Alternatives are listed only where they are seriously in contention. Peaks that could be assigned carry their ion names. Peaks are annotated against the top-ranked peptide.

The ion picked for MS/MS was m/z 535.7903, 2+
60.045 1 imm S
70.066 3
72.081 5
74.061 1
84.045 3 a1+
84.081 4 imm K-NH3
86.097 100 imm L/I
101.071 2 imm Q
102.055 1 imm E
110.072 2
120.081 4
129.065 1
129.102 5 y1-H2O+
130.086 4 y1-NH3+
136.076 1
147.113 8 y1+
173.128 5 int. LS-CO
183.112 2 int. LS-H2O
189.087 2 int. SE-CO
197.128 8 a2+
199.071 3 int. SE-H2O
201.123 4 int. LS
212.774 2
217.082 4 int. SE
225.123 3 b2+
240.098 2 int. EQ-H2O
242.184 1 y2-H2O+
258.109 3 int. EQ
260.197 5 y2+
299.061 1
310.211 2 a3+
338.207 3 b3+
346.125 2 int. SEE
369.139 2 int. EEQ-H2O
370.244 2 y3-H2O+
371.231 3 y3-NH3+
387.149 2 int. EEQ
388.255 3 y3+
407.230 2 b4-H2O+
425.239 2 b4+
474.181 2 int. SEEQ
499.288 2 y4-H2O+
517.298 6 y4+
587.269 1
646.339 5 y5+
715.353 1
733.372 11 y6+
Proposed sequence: [-17.0265]-QLLSEEQLK (0.99)
Modified residues: cyclisation to pyroglutamate on the N-terminus
Molecular formula: C47H79N11O17
Mass error: +0.5 ppm
Protein: Tyrosine--tRNA ligase (tyrS, A0A3F3HG44)
Taxon: Fructobacillus tropaeoli
Neutral mass: 1069.566 Da
Stretches of unproven order: Q1-L2

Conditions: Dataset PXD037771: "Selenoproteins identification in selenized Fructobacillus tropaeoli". Source organism: Fructobacillus tropaeoli. The sample: strain: CRL 2034; material: cell-free extract; medium: MRSf; time: 24 h growth; extract: size-exclusion chromatography selenium peak fraction, trypsin digest. Enzyme used for proteolysis: trypsin. Precursors were fragmented using HCD; instrument: Q Exactive HF.